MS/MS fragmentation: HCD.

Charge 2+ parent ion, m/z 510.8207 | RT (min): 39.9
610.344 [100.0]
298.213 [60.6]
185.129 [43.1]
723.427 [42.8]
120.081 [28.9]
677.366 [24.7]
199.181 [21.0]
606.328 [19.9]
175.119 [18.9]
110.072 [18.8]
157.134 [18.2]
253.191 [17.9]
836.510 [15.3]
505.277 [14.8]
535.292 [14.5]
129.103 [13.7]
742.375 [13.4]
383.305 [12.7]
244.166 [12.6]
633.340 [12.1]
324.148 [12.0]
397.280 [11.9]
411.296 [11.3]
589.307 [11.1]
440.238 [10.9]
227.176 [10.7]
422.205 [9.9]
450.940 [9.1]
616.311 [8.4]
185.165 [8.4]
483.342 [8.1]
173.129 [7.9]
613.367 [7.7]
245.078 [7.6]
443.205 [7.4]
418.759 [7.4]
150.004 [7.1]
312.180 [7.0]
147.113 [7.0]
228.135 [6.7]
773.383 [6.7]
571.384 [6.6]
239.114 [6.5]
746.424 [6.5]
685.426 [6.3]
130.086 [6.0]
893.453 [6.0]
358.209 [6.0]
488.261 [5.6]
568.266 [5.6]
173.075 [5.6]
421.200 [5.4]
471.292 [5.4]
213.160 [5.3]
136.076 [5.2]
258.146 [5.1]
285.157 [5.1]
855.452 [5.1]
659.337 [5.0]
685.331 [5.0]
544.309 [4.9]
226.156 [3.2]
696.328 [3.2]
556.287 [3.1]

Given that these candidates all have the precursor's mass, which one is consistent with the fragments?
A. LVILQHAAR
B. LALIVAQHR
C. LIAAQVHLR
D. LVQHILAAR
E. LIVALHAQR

Choose B, LALIVAQHR. Match counts for b and y ions: 2 for A, 10 for B, 4 for C, 2 for D and 3 for E.

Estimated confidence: 0.99
Explained peaks: 110.072 = immonium H, 157.134 = a2, 175.119 = y1, 185.129 = b2, 185.165 = internal IV-28, 199.181 = internal LI-28, 213.160 = internal IV, 227.176 = internal LI, 298.213 = b3, 312.180 = y2, 383.305 = a4, 397.280 = internal ALIV, 411.296 = b4, 418.759 = y7^2, 440.238 = y3, 610.344 = y5, 723.427 = y6, 836.510 = y7